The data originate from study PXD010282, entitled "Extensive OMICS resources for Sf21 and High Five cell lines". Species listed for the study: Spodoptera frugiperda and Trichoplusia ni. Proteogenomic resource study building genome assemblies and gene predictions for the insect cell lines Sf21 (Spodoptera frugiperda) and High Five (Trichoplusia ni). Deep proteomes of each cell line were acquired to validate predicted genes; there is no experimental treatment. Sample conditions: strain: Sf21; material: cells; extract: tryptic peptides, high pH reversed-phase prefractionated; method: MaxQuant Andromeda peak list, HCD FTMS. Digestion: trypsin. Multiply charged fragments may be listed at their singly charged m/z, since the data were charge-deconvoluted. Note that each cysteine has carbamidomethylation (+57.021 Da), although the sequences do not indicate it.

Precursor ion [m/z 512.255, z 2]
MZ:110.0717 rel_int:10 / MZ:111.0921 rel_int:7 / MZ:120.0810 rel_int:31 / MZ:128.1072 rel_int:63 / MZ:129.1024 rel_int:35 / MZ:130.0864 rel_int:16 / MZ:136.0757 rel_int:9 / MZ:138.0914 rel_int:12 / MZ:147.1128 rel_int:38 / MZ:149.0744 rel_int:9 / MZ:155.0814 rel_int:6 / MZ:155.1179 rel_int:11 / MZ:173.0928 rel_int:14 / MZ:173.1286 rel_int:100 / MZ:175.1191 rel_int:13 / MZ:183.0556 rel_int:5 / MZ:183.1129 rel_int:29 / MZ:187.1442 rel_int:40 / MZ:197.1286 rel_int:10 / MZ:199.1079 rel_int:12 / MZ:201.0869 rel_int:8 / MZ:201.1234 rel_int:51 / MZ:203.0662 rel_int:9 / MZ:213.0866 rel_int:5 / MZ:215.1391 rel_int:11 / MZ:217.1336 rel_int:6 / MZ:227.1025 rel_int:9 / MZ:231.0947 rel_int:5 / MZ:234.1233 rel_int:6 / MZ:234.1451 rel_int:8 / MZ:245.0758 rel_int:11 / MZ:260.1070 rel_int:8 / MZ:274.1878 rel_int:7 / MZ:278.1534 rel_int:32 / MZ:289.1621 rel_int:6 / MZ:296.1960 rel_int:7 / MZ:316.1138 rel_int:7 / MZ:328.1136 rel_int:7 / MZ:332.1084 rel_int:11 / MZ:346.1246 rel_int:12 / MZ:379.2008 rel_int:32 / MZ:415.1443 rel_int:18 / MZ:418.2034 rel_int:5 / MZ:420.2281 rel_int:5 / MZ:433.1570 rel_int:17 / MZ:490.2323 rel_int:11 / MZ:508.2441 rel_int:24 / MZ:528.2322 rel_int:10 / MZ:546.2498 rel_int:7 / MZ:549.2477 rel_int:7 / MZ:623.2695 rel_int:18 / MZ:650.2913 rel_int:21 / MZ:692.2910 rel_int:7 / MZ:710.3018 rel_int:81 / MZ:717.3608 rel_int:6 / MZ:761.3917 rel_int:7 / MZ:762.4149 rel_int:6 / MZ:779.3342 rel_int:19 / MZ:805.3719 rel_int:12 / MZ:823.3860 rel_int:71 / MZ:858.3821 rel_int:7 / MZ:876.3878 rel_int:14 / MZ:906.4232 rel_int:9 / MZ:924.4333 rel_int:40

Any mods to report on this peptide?
No, none.

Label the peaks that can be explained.
y1 at 147.1128 | y2 at 278.1534 | y3 at 379.2008 | y4 at 508.2441 | y5 at 623.2695 | y6 at 710.3018 | y7 at 823.3860 | y8 at 924.4333 | b2 at 201.1234 | y1-H2O at 129.1024 | y1-NH3 at 130.0864 | y4-H2O at 490.2323 | y6-H2O at 692.2910 | y7-H2O at 805.3719 | y8-H2O at 906.4232 | b2-H2O at 183.1129 | b3-H2O at 296.1960 | a2 at 173.1286 | TL-CO internal at 187.1442 | TL-H2O internal at 197.1286 | SD internal at 203.0662 | TL internal at 215.1391 | DE internal at 245.0758 | DET-H2O internal at 328.1136 | SDE internal at 332.1084 | DET internal at 346.1246 | SDET internal at 433.1570

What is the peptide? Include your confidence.
1. VTLSDETMK (99%)

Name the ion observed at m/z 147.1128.
The peak at m/z 147.1128 is y1: the last residue (K), charge 1+.

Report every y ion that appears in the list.
y1, y2, y3, y4, y5, y6, y7 and y8.